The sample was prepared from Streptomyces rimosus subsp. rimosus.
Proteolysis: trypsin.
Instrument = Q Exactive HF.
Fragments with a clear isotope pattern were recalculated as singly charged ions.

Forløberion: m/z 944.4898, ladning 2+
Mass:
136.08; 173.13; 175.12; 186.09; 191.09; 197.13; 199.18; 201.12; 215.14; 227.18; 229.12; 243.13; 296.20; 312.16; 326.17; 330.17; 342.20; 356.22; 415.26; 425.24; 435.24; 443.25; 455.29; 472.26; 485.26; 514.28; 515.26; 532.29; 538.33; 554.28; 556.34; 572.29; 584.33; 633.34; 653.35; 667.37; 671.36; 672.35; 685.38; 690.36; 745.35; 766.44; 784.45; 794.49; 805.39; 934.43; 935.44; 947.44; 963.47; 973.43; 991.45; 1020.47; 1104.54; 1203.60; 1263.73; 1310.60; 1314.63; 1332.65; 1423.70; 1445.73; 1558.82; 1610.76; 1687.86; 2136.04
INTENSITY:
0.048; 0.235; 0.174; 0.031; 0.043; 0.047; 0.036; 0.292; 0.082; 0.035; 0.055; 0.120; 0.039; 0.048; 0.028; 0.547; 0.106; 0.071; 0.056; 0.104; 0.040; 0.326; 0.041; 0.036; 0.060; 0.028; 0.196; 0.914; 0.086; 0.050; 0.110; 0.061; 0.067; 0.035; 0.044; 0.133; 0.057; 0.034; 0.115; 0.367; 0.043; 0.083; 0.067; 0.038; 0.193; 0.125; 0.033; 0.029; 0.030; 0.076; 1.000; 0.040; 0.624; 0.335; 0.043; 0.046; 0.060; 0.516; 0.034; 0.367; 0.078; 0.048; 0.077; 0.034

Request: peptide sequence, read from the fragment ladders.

A neutral mass of 1886.965 Da follows from the precursor at m/z 944.4898 with charge 2+.

y ladder from the C-terminus, baseline water + proton = 19.018:
y1 175.12: +156.10 = R
y3 435.24: +260.12 = a gap that may be L/I + M(+15.99), or P + Y (this step gives no order)
y4 532.29: +97.05 = P
y5 633.34: +101.05 = T
y6 690.36: +57.02 = G
y7 805.39: +115.03 = D
y8 934.43: +129.04 = E
y9 991.45: +57.02 = G
y10 1104.54: +113.09 = L/I
y11 1203.60: +99.06 = V
y12 1332.65: +129.05 = E
y13 1445.73: +113.08 = L/I
y14 1558.82: +113.09 = L/I
y15 1687.86: +129.04 = E
From the last y ion up to MH+: 200.11 = a gap that may be L/I + S, or T + V (this step gives no order)

Start at 1.007 (a proton) and follow the b series from the N-terminus:
b2 201.12: +200.11 = a gap that may be L/I + S, or T + V (this step gives no order)
b3 330.17: +129.05 = E
b4 443.25: +113.08 = L/I
b5 556.34: +113.09 = L/I
b6 685.38: +129.04 = E
b7 784.45: +99.07 = V

Partial sequence: [200.11]ELLEVLGEDGTP[260.12]R. L is written for L/I.

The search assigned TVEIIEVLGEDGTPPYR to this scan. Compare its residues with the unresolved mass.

TV accounts for the 200.11 gap (calc. 200.116).
PY accounts for the 260.12 gap (calc. 260.116).
Whole peptide: calculated 1886.963 Da, measured 1886.965.

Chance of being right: 0.99
Annotation: 136.08 immonium Y; 173.13 a2; 175.12 y1; 199.18 internal II-CO; 201.12 b2; 215.14 internal EI-CO; 227.18 internal II; 229.12 internal VE; 243.13 internal EI; 312.16 b3-H2O; 330.17 b3; 342.20 internal VEI; 356.22 internal EII; 415.26 a4; 425.24 b4-H2O; 435.24 y3; 443.25 b4; 455.29 internal VEII; 485.26 internal EIIE; 514.28 y4-H2O; 515.26 y4-NH3; 532.29 y4; 538.33 b5-H2O; 556.34 b5; 633.34 y5; 667.37 b6-H2O; 672.35 y6-H2O; 685.38 b6; 690.36 y6; 766.44 b7-H2O; 784.45 b7; 805.39 y7; 934.43 y8; 973.43 y9-H2O; 991.45 y9; 1104.54 y10; 1203.60 y11; 1314.63 y12-H2O; 1332.65 y12; 1445.73 y13; 1558.82 y14; 1687.86 y15